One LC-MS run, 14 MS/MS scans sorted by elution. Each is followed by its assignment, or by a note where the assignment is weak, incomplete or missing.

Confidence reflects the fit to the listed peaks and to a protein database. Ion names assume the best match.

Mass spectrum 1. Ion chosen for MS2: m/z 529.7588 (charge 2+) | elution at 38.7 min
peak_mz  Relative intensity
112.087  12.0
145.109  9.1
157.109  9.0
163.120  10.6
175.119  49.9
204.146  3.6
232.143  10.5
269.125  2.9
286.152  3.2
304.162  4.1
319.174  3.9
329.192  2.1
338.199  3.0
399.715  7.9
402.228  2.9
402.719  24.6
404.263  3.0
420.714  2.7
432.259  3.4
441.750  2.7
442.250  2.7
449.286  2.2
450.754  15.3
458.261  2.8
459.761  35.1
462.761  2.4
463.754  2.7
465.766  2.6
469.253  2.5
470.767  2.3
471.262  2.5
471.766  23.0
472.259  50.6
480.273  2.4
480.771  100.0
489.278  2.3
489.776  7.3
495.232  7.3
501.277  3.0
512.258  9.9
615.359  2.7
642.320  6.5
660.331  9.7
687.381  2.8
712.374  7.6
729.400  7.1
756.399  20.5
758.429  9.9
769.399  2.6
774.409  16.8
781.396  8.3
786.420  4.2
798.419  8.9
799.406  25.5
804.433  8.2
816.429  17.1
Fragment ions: imm. R-NH3 at 112.09 | tag ion at 145.11 | y1-H2O at 157.11 | y1 at 175.12 | a1 at 204.15 | b1 at 232.14 | y2-H2O at 286.15 | y2 at 304.16 | b2 at 319.17 | b5-H3PO4²⁺ at 329.19 | a3 at 404.26 | b3 at 432.26 | y3-H2O at 442.25 | p-H3PO4²⁺ at 480.77 | b4-H3PO4 at 501.28 | y6-H3PO4 at 729.40 | b6-H3PO4 at 786.42
Peptide call: [iTRAQ4plex]-SSLS[Phospho]RER
Confidence in the match: 0.99
Next best: none close

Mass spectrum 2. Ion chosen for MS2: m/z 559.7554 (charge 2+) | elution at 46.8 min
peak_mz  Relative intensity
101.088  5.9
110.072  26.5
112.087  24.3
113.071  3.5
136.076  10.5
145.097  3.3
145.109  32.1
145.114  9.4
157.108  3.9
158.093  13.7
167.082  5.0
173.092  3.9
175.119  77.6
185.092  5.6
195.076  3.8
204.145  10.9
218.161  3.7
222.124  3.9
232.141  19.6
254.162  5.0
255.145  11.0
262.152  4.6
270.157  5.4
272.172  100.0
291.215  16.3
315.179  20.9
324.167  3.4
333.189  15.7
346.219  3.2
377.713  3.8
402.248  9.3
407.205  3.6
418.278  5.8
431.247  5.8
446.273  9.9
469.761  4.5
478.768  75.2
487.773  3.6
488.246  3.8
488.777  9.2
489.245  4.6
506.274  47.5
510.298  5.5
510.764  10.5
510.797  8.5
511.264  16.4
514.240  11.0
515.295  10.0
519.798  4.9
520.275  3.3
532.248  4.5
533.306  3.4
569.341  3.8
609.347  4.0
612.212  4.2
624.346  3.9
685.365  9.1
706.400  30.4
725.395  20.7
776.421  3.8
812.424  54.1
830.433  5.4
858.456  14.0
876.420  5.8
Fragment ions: imm. R-NH3 at 112.09 | tag ion at 145.11 | y1-H2O at 157.11 | y1-NH3 at 158.09 | y1 at 175.12 | a1 at 204.15 | b1 at 232.14 | y2-H2O at 254.16 | y2-NH3 at 255.15 | y2 at 272.17 | b2-H2O at 315.18 | b2 at 333.19 | a3 at 418.28 | b3 at 446.27 | p-H3PO4²⁺ at 510.76 | b4-H2O at 515.30 | b4 at 533.31
Peptide call: [iTRAQ4plex]-STLSM[Oxidation]S[Phospho]PR
Confidence in the match: 0.98
Next best: none close

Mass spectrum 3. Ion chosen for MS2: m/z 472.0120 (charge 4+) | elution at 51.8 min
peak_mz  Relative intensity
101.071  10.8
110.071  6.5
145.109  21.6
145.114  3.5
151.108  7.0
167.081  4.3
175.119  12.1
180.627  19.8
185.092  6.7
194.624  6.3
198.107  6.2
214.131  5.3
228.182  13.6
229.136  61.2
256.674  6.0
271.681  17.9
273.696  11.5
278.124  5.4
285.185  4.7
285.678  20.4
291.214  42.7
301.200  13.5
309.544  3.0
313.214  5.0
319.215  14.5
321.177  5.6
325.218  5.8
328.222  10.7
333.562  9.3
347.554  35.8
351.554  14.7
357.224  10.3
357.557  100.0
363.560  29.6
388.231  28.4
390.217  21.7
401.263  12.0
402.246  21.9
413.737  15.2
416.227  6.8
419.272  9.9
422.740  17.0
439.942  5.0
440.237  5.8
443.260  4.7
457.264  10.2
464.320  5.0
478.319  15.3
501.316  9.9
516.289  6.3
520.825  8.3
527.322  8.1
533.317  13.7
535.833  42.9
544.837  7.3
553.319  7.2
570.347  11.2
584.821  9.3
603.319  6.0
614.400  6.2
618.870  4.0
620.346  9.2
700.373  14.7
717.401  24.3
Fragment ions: imm. Q at 101.07 | tag ion at 145.11 | b1²⁺ at 151.11 | b2²⁺ at 194.62 | b3-H3PO4²⁺ at 229.14 | b3²⁺ at 278.12 | b4-H3PO4²⁺ at 285.68 | y1 at 291.21 | b7³⁺ at 390.22 | y2-H2O at 401.26 | y2-NH3 at 402.25 | y2 at 419.27 | b3-H3PO4 at 457.26 | b6-H3PO4²⁺ at 478.32 | internal IK[iTRAQ4plex]D at 501.32 | y3-NH3 at 516.29 | y3 at 533.32 | b7-H3PO4²⁺ at 535.83 | b4-H3PO4 at 570.35 | b7²⁺ at 584.82 | y4-NH3 at 603.32 | internal IIK[iTRAQ4plex]D at 614.40 | y4 at 620.35 | y5-NH3 at 700.37 | y5 at 717.40
Peptide call: [iTRAQ4plex]-RSS[Phospho]IIK[iTRAQ4plex]DPSNQK[iTRAQ4plex]
Confidence in the match: 0.90
Next best: [iTRAQ4plex]-RS[Phospho]SIIK[iTRAQ4plex]DPSNQK[iTRAQ4plex] 0.10
The site of the modification is ambiguous.

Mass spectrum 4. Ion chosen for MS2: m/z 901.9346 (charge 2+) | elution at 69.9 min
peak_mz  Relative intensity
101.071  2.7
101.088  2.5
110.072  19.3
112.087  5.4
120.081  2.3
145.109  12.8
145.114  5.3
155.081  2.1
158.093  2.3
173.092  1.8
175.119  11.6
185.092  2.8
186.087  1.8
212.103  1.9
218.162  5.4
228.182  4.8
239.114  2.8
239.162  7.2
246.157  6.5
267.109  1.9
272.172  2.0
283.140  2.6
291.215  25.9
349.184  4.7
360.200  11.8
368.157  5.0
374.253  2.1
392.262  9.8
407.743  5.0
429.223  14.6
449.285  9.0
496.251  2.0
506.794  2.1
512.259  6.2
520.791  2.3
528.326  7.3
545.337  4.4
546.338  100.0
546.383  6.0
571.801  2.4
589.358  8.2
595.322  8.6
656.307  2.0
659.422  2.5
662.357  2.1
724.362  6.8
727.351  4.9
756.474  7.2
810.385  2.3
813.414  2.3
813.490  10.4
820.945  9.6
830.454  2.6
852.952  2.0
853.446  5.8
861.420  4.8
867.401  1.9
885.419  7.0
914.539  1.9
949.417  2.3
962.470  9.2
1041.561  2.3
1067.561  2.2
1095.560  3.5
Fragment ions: tag ion at 145.11 | internal GP at 155.08 | internal AT at 173.09 | a1 at 218.16 | b1 at 246.16 | y1 at 291.22 | b2 at 360.20 | y2-H2O at 374.25 | y2 at 392.26 | b3-H3PO4 at 429.22 | y3 at 449.29 | y4-H2O at 528.33 | y4 at 546.34 | y5 at 659.42 | y6 at 756.47 | y7 at 813.49 | p-H3PO4²⁺ at 852.95 | y8 at 914.54 | b9-H3PO4 at 949.42
Peptide call: [iTRAQ4plex]-TNS[Phospho]M[Oxidation]GSATGPLPGTK[iTRAQ4plex]
Confidence in the match: 0.90
Next best: [iTRAQ4plex]-TNSM[Oxidation]GS[Phospho]ATGPLPGTK[iTRAQ4plex] 0.10
The site of the modification is ambiguous.

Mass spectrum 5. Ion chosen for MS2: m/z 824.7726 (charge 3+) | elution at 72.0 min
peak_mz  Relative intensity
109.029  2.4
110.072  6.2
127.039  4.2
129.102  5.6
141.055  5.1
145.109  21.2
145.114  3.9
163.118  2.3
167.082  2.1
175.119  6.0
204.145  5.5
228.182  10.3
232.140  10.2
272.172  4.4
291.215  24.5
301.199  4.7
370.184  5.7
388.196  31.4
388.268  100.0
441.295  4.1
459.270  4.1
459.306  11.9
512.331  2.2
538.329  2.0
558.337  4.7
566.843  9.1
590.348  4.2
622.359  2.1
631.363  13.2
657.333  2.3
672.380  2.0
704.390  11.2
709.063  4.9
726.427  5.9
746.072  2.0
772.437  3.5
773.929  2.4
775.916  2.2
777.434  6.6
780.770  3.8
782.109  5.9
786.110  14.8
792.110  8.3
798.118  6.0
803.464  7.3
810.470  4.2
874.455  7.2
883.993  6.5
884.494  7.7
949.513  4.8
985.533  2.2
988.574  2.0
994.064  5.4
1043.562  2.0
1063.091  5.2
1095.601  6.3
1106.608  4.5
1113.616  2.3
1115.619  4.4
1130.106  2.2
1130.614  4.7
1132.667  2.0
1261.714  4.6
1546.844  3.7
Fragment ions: tag ion at 145.11 | a1 at 204.15 | b1 at 232.14 | y1 at 291.22 | b3-H3PO4 at 388.20 | y2 at 388.27 | y3-H2O at 441.30 | internal EGK[iTRAQ4plex] at 459.27 | y3 at 459.31 | internal PAK[iTRAQ4plex]A at 512.33 | y7²⁺ at 538.33 | y8-NH3²⁺ at 558.34 | y8²⁺ at 566.84 | y4 at 590.35 | y9-H2O²⁺ at 622.36 | y9²⁺ at 631.36 | y5 at 704.39 | internal PAK[iTRAQ4plex]AVD at 726.43 | y12²⁺ at 773.93 | p-H3PO4³⁺ at 792.11 | y6 at 803.46 | y15²⁺ at 994.06 | b9-H3PO4 at 1113.62 | y8 at 1132.67 | y9 at 1261.71 | y12 at 1546.84
Peptide call: [iTRAQ4plex]-SSS[Phospho]PAK[iTRAQ4plex]AVDEGK[iTRAQ4plex]VNMAPK[iTRAQ4plex]
Confidence in the match: 0.90
Next best: [iTRAQ4plex]-SS[Phospho]SPAK[iTRAQ4plex]AVDEGK[iTRAQ4plex]VNMAPK[iTRAQ4plex] 0.10
The site of the modification is ambiguous.

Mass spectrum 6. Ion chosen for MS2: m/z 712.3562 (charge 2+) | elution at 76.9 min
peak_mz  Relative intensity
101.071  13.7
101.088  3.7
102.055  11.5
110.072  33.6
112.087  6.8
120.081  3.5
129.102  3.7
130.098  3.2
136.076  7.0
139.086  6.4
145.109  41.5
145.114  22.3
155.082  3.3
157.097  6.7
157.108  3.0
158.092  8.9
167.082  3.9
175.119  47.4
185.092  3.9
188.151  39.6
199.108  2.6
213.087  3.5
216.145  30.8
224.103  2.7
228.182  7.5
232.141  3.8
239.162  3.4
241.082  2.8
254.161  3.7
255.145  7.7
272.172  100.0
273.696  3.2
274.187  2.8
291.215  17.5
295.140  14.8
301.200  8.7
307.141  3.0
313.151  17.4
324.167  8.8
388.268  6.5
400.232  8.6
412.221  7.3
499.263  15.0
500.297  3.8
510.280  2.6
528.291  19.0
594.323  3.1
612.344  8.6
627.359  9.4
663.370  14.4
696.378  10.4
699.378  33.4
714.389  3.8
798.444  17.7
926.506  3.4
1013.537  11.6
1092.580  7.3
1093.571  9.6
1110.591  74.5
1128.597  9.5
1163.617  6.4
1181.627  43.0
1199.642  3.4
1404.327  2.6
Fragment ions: imm. Q at 101.07 | imm. R-NH3 at 112.09 | tag ion at 145.11 | internal PS-CO at 157.10 | y1-H2O at 157.11 | y1-NH3 at 158.09 | internal PS-H2O at 167.08 | y1 at 175.12 | internal PS at 185.09 | a1 at 188.15 | b1 at 216.15 | y2-H2O at 254.16 | y2-NH3 at 255.15 | y2 at 272.17 | internal PSQ-H2O at 295.14 | internal PSQ at 313.15 | b3 at 400.23 | internal PSQV at 412.22 | y5-H3PO4 at 499.26 | a4 at 500.30 | b4-H2O at 510.28 | b4 at 528.29 | y6-H3PO4 at 612.34 | b5 at 627.36 | p-H3PO4²⁺ at 663.37 | b6-H2O at 696.38 | y7-H3PO4 at 699.38 | b6 at 714.39 | y8-H3PO4 at 798.44 | y9-H3PO4 at 926.51 | y10-H3PO4 at 1013.54 | y11-H3PO4 at 1110.59
Peptide call: [iTRAQ4plex]-APSQVSISAS[Phospho]PR
Confidence in the match: 0.90
Next best: [iTRAQ4plex]-APSQVSIS[Phospho]ASPR 0.10
The site of the modification is ambiguous.

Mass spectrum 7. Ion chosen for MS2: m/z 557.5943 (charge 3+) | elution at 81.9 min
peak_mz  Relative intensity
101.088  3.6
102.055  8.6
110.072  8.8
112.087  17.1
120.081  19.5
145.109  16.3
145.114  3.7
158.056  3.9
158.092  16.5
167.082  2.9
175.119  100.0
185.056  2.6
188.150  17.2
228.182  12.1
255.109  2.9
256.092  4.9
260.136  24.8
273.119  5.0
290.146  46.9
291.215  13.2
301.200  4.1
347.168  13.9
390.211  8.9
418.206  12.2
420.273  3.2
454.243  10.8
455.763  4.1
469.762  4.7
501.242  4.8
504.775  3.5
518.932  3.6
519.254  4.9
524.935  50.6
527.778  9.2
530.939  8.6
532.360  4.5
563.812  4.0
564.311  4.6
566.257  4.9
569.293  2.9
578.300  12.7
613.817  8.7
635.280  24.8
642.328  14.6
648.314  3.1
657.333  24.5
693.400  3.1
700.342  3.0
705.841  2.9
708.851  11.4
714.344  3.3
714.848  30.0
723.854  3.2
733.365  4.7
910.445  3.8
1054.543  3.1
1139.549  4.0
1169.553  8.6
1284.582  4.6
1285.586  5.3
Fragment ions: imm. E at 102.06 | imm. R-NH3 at 112.09 | imm. F at 120.08 | y1-NH3 at 158.09 | y1 at 175.12 | y3 at 390.21 | y7²⁺ at 454.24 | y8²⁺ at 527.78 | y8 at 1054.54
Peptide call: [Acetyl]-C[Carbamidomethyl]LGEDFM[Oxidation]TRLSQR
Confidence in the match: 0.90
Next best: none close

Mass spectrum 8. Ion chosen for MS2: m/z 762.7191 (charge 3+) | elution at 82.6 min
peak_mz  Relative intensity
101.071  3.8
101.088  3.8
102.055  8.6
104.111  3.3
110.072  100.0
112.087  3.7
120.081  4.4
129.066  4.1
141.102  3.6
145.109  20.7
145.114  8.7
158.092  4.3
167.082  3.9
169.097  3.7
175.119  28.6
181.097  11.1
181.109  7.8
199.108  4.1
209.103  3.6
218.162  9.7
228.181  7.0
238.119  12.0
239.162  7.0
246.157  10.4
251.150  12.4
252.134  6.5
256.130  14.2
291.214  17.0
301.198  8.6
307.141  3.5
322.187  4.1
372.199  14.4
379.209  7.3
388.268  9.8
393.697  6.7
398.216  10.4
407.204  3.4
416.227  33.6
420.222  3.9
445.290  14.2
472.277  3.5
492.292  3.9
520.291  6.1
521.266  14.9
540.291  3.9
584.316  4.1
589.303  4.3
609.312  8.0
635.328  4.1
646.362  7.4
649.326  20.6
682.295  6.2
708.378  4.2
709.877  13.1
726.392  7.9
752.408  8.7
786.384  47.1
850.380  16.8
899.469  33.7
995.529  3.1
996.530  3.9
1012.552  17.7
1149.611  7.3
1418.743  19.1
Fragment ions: imm. Q at 101.07 | imm. H at 110.07 | imm. R-NH3 at 112.09 | internal PA-CO at 141.10 | tag ion at 145.11 | y1-NH3 at 158.09 | internal PA at 169.10 | y1 at 175.12 | internal PT-H2O at 181.10 | internal AH-CO at 181.11 | internal PT at 199.11 | internal AH at 209.10 | a1 at 218.16 | internal PAS-H2O at 238.12 | b1 at 246.16 | internal HL at 251.15 | y5-H2O²⁺ at 252.13 | internal PAS at 256.13 | internal AHL at 322.19 | internal IHQ at 379.21 | y7²⁺ at 393.70 | internal PTAH at 407.20 | b3-H3PO4 at 416.23 | y4 at 420.22 | internal LIHQ at 492.29 | internal PTAHL at 520.29 | y5 at 521.27 | b5-H3PO4 at 584.32 | y6 at 649.33 | b5 at 682.30 | y13²⁺ at 709.88 | y7 at 786.38 | b7-H2O at 850.38 | y8 at 899.47 | y9-NH3 at 995.53 | y9-NH3 M+1 at 996.53 | y9 at 1012.55 | y10 at 1149.61 | y13 at 1418.74
Peptide call: [iTRAQ4plex]-TTS[Phospho]PASVPTAHLIHQTTGSR
Confidence in the match: 0.85
Next best: [iTRAQ4plex]-TT[Phospho]SPASVPTAHLIHQTTGSR 0.15
The site of the modification is ambiguous.

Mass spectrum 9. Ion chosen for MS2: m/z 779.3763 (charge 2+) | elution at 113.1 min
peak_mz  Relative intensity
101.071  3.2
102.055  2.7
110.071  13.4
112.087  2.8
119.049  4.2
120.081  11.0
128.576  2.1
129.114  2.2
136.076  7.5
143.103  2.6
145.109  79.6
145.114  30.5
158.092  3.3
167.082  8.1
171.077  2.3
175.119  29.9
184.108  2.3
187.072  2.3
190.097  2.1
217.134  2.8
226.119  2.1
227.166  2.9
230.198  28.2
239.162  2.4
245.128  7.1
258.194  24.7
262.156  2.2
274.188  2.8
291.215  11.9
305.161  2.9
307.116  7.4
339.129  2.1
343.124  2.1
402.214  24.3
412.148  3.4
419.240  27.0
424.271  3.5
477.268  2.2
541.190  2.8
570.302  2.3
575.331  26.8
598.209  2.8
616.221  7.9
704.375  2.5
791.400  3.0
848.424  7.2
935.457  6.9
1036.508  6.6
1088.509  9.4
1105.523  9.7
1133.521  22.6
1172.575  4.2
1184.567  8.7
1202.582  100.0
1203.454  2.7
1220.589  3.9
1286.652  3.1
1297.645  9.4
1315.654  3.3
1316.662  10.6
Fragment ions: imm. E at 102.06 | imm. R-NH3 at 112.09 | imm. F at 120.08 | imm. R at 129.11 | tag ion at 145.11 | y1-NH3 at 158.09 | y1 at 175.12 | internal EG at 187.07 | internal PF-CO at 217.13 | a1 at 230.20 | internal PF at 245.13 | b1 at 258.19 | y2-NH3 at 305.16 | y3-NH3 at 402.21 | y3 at 419.24 | b3-H3PO4 at 424.27 | y5 at 575.33 | y6 at 704.38 | y7 at 791.40 | y8 at 848.42 | y9 at 935.46 | y10 at 1036.51 | y11-H3PO4 at 1105.52 | y12-H3PO4 at 1202.58
Peptide call: [iTRAQ4plex]-LPS[Phospho]TSGSEGVPFR
Confidence in the match: 0.98
Next best: none close

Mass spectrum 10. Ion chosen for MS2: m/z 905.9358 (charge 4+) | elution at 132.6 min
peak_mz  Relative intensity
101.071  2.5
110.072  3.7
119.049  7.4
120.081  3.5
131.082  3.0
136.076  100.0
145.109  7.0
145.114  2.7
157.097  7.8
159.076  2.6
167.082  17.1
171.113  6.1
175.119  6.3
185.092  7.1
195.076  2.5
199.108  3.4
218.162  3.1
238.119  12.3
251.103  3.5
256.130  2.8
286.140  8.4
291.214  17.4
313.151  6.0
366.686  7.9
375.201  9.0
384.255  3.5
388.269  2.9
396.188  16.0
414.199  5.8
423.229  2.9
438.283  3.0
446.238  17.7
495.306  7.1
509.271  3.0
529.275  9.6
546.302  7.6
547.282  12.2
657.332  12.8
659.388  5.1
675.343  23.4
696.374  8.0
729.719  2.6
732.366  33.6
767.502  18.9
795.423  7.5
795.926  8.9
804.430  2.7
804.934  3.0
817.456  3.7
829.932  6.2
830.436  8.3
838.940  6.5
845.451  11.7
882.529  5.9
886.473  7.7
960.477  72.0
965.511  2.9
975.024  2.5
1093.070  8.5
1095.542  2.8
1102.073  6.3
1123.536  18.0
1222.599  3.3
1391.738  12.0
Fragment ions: imm. Q at 101.07 | imm. F at 120.08 | internal SA-CO at 131.08 | imm. Y at 136.08 | tag ion at 145.11 | internal PS-CO at 157.10 | internal SA at 159.08 | internal PS-H2O at 167.08 | internal GL at 171.11 | internal PS at 185.09 | internal PT at 199.11 | a1 at 218.16 | internal PSA-H2O at 238.12 | internal PSA at 256.13 | internal GLD at 286.14 | y1 at 291.21 | internal PSAG at 313.15 | b2 at 375.20 | y4²⁺ at 384.26 | internal QGLD at 414.20 | y2 at 438.28 | b3 at 446.24 | y3 at 495.31 | b4-H2O at 529.28 | b4 at 547.28 | b5-H2O at 657.33 | b5 at 675.34 | b6 at 732.37 | y4 at 767.50 | y12-H3PO4²⁺ at 804.43 | y12-H3PO4²⁺ M+1 at 804.93 | a7 at 817.46 | b7 at 845.45 | y5 at 882.53 | b8 at 960.48 | a9 at 1095.54 | b9 at 1123.54 | b10 at 1222.60
Peptide call: [iTRAQ4plex]-TEATQGLDYVPSAGTIS[Phospho]PTS[Phospho]SLEEDK[iTRAQ4plex]GFK[iTRAQ4plex]
Confidence in the match: 0.25
Next best: [iTRAQ4plex]-TEATQGLDYVPSAGTIS[Phospho]PTSS[Phospho]LEEDK[iTRAQ4plex]GFK[iTRAQ4plex] 0.20; [iTRAQ4plex]-TEATQGLDYVPSAGTIS[Phospho]PT[Phospho]SSLEEDK[iTRAQ4plex]GFK[iTRAQ4plex] 0.20; [iTRAQ4plex]-TEATQGLDYVPS[Phospho]AGTISPTS[Phospho]SLEEDK[iTRAQ4plex]GFK[iTRAQ4plex] 0.05
The site of the modification is ambiguous.

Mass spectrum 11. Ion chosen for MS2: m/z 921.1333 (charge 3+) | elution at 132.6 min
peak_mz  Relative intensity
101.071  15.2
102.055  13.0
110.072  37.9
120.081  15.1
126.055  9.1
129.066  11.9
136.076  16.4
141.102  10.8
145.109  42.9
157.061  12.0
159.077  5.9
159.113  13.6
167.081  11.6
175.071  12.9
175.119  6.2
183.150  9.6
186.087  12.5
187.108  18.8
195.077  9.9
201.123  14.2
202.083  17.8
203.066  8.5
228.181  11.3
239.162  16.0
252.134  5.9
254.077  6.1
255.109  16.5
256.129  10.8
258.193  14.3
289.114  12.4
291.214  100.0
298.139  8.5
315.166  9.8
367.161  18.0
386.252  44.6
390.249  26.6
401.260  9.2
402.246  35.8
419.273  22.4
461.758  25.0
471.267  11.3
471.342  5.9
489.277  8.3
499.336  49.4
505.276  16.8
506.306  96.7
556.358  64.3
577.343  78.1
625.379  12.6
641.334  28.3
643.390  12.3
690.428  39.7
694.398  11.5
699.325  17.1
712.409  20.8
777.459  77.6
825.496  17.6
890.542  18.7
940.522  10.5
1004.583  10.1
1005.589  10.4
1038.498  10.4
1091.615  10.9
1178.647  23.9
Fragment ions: imm. Q at 101.07 | tag ion at 145.11 | internal SS-H2O at 157.06 | internal AS at 159.08 | internal SV-CO at 159.11 | internal SS at 175.07 | internal NA at 186.09 | internal SV at 187.11 | internal LS at 201.12 | internal SN at 202.08 | internal DS at 203.07 | b1 at 258.19 | internal SSN at 289.11 | y1 at 291.21 | internal SNL at 315.17 | b2 at 386.25 | y2-H2O at 401.26 | y2-NH3 at 402.25 | y2 at 419.27 | a3 at 471.34 | y3-NH3 at 489.28 | b3 at 499.34 | y3 at 506.31 | b4 at 556.36 | y4 at 577.34 | b5-H2O at 625.38 | b5 at 643.39 | y5 at 690.43 | b6-H3PO4 at 712.41 | y6 at 777.46 | b7-H3PO4 at 825.50 | y7 at 890.54 | b8-H3PO4 at 940.52 | y8 at 1004.58 | y8 M+1 at 1005.59 | b8 at 1038.50 | y9 at 1091.62 | y10 at 1178.65
Peptide call: [iTRAQ4plex]-LQLGSS[Phospho]LDSSNASVSSNLSLASQK[iTRAQ4plex]
Confidence in the match: 0.95
Next best: none close

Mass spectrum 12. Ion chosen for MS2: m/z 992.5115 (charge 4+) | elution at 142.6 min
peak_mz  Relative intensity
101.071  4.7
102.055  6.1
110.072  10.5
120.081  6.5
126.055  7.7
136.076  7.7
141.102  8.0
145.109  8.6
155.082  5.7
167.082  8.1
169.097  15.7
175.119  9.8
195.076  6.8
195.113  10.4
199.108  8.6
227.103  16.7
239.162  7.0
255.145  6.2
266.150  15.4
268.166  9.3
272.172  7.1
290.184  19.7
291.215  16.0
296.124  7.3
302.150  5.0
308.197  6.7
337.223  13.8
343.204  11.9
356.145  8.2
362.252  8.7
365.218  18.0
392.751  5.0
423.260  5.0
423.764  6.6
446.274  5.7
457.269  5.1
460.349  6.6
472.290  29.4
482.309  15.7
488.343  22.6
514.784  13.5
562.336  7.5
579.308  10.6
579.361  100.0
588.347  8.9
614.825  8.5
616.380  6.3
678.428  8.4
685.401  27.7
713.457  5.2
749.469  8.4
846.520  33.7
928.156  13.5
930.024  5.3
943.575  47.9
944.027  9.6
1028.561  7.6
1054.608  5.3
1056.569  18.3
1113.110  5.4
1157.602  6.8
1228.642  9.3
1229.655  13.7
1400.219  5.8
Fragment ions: imm. Q at 101.07 | imm. E at 102.06 | imm. Y at 136.08 | internal AP-CO at 141.10 | tag ion at 145.11 | internal AP at 169.10 | y1 at 175.12 | internal PP at 195.11 | internal PE-CO at 199.11 | internal PE at 227.10 | y2-NH3 at 255.15 | internal APP at 266.15 | internal PAV at 268.17 | y2 at 272.17 | y5²⁺ at 290.18 | internal PPL at 308.20 | internal PPAV at 365.22 | b5²⁺ at 392.75 | y8²⁺ at 423.76 | b6²⁺ at 457.27 | a2 at 460.35 | y9²⁺ at 472.29 | y4 at 482.31 | b2 at 488.34 | b7²⁺ at 514.78 | y5-NH3 at 562.34 | b8²⁺ at 579.31 | y5 at 579.36 | b9²⁺ at 614.83 | y6 at 678.43 | b4 at 713.46 | y7 at 749.47 | y8 at 846.52 | y9 at 943.58 | b7 at 1028.56 | y10-NH3 at 1054.61 | b17²⁺ at 1056.57 | b18²⁺ at 1113.11 | b8 at 1157.60 | b9 at 1228.64 | b9 M+1 at 1229.66
Peptide call: [iTRAQ4plex]-AK[iTRAQ4plex]PQAEDEAPPRPPLPELYS[Phospho]PEDQPPAVPPLPR
Confidence in the match: 0.90
Next best: [iTRAQ4plex]-AK[iTRAQ4plex]PQAEDEAPPRPPLPELY[Phospho]SPEDQPPAVPPLPR 0.05
The site of the modification is ambiguous.

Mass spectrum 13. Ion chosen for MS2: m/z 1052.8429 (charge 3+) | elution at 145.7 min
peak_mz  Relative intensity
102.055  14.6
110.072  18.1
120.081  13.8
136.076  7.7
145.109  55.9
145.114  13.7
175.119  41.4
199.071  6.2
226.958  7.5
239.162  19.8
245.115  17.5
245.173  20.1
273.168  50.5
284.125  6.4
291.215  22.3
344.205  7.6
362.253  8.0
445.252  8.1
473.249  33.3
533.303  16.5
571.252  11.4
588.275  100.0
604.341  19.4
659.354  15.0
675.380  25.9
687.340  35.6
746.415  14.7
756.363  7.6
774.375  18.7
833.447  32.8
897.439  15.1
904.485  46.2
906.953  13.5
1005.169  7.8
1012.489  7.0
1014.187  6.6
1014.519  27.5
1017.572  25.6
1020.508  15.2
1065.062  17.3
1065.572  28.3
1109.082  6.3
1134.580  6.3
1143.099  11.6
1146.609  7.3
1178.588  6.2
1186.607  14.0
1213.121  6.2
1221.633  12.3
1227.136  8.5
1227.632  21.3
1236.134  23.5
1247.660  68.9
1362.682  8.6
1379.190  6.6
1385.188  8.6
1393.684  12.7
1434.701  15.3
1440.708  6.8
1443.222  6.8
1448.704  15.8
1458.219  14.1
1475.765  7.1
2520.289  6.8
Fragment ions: imm. E at 102.06 | tag ion at 145.11 | y1 at 175.12 | a1 at 245.17 | b1 at 273.17 | b2 at 344.21 | a3 at 445.25 | b3 at 473.25 | y5 at 533.30 | b4-NH3 at 571.25 | b4 at 588.28 | y6 at 604.34 | y7 at 675.38 | b5 at 687.34 | y8 at 746.42 | b6-H2O at 756.36 | b6 at 774.38 | y9 at 833.45 | y10 at 904.49 | y11 at 1017.57 | y21²⁺ at 1065.06 | y21²⁺ M+1 at 1065.57 | y23-H3PO4²⁺ at 1143.10 | y12 at 1146.61 | y24-H3PO4²⁺ at 1186.61 | y25-H3PO4²⁺ at 1236.13 | y13 at 1247.66 | y14 at 1362.68 | y28-H3PO4²⁺ at 1393.68 | y15 at 1475.77
Peptide call: [iTRAQ4plex]-QAEDVSSS[Phospho]GPRETLLDTELASAAAGTSLR
Confidence in the match: 0.55
Next best: [iTRAQ4plex]-QAEDVSS[Phospho]SGPRETLLDTELASAAAGTSLR 0.45
The site of the modification is ambiguous.

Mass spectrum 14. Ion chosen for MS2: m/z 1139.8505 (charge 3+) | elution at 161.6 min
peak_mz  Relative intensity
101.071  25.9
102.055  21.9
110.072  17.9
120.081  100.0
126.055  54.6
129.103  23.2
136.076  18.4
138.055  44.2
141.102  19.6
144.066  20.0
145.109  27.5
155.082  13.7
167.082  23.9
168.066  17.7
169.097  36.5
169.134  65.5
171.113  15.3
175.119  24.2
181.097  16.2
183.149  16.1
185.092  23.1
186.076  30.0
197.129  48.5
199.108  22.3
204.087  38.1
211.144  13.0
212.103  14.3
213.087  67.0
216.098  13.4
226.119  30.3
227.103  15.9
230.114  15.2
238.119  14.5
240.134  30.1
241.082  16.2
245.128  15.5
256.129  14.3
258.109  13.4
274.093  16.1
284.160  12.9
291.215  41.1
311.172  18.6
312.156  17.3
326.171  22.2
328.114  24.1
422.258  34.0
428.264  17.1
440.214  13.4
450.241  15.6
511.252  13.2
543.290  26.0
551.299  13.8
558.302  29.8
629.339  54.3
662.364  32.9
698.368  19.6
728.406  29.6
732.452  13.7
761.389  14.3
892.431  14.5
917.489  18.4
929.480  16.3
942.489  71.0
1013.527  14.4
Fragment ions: imm. Q at 101.07 | imm. E at 102.06 | imm. F at 120.08 | tag ion at 145.11 | y1 at 291.22 | internal PVD at 312.16 | internal PVE at 326.17 | internal DPD at 328.11 | y2 at 422.26 | b3 at 428.26 | internal VQDP at 440.21 | internal PVENA at 511.25 | b4 at 543.29 | y3 at 551.30 | y4 at 698.37 | y6 at 942.49 | y7 at 1013.53
Peptide call: [iTRAQ4plex]-SPVDES[Phospho]GDEVQDPDVPVENATAPFFEMK[iTRAQ4plex]
Confidence in the match: 0.85
Next best: none close

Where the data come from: Source species: Mus musculus. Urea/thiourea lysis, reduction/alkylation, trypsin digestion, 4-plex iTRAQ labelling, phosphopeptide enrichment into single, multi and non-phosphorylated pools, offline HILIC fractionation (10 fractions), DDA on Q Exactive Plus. The sample: material: primary astrocytes; extract: singly phosphorylated peptides; fraction: 2. The protease here was trypsin.